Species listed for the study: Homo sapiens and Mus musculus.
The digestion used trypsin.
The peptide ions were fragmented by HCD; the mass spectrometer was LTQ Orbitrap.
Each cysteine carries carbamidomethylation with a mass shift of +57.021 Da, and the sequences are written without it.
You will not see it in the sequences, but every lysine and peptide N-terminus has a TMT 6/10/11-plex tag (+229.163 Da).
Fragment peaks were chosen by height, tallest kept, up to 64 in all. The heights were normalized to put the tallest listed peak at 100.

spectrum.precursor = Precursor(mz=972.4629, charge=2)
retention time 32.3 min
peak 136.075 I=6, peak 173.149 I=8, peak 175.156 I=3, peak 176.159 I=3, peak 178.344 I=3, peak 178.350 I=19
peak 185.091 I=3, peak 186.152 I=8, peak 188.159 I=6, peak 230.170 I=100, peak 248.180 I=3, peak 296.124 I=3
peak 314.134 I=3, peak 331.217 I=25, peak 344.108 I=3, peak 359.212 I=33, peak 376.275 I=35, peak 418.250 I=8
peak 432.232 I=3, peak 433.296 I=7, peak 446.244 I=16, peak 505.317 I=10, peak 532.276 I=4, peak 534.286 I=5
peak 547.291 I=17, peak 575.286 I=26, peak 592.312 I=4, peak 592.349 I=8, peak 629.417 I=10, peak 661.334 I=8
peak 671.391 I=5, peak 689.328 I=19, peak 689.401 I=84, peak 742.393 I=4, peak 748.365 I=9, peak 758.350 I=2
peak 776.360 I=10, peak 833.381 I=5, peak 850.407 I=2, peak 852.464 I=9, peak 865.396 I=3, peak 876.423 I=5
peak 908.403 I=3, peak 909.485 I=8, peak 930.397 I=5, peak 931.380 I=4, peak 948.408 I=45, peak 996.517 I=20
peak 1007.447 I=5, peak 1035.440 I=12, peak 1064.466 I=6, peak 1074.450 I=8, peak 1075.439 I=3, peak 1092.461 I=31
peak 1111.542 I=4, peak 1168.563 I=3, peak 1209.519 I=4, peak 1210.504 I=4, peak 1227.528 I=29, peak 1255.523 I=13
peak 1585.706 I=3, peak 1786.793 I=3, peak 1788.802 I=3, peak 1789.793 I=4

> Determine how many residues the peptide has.
14 residues.

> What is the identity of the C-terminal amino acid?
Lysine, i.e. K.

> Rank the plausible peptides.
ESENSGDSGYPSEK
Posterior probability: 99%

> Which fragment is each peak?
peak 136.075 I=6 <Imm-Y>, peak 173.149 I=8 <unknown>, peak 175.156 I=3 <unknown>, peak 176.159 I=3 <unknown>, peak 178.344 I=3 <unknown>, peak 178.350 I=19 <unknown>
peak 185.091 I=3 <internal-PS>, peak 186.152 I=8 <unknown>, peak 188.159 I=6 <unknown>, peak 230.170 I=100 <whole tag>, peak 248.180 I=3 <unknown>, peak 296.124 I=3 <internal-PSE-H2O>
peak 314.134 I=3 <internal-PSE>, peak 331.217 I=25 <a1>, peak 344.108 I=3 <unknown>, peak 359.212 I=33 <b1>, peak 376.275 I=35 <y1>, peak 418.250 I=8 <a2>
peak 432.232 I=3 <unknown>, peak 433.296 I=7 <unknown>, peak 446.244 I=16 <b2>, peak 505.317 I=10 <y2>, peak 532.276 I=4 <unknown>, peak 534.286 I=5 <unknown>
peak 547.291 I=17 <a3>, peak 575.286 I=26 <b3>, peak 592.312 I=4 <unknown>, peak 592.349 I=8 <y3>, peak 629.417 I=10 <unknown>, peak 661.334 I=8 <a4>
peak 671.391 I=5 <y4-H2O>, peak 689.328 I=19 <b4>, peak 689.401 I=84 <y4>, peak 742.393 I=4 <unknown>, peak 748.365 I=9 <a5>, peak 758.350 I=2 <b5-H2O>
peak 776.360 I=10 <b5>, peak 833.381 I=5 <b6>, peak 850.407 I=2 <unknown>, peak 852.464 I=9 <y5>, peak 865.396 I=3 <unknown>, peak 876.423 I=5 <unknown>
peak 908.403 I=3 <unknown>, peak 909.485 I=8 <y6>, peak 930.397 I=5 <b7-H2O>, peak 931.380 I=4 <b7-NH3>, peak 948.408 I=45 <b7>, peak 996.517 I=20 <y7>
peak 1007.447 I=5 <a8>, peak 1035.440 I=12 <b8>, peak 1064.466 I=6 <a9>, peak 1074.450 I=8 <b9-H2O>, peak 1075.439 I=3 <b9-NH3>, peak 1092.461 I=31 <b9>
peak 1111.542 I=4 <y8>, peak 1168.563 I=3 <y9>, peak 1209.519 I=4 <unknown>, peak 1210.504 I=4 <unknown>, peak 1227.528 I=29 <a10>, peak 1255.523 I=13 <b10>
peak 1585.706 I=3 <y13>, peak 1786.793 I=3 <unknown>, peak 1788.802 I=3 <unknown>, peak 1789.793 I=4 <unknown>

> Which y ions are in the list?
y1, y2, y3, y4, y5, y6, y7, y8, y9 and y13.

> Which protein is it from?
Eukaryotic elongation factor 2 kinase (EEF2K, O00418, Homo sapiens), residues 434 to 447.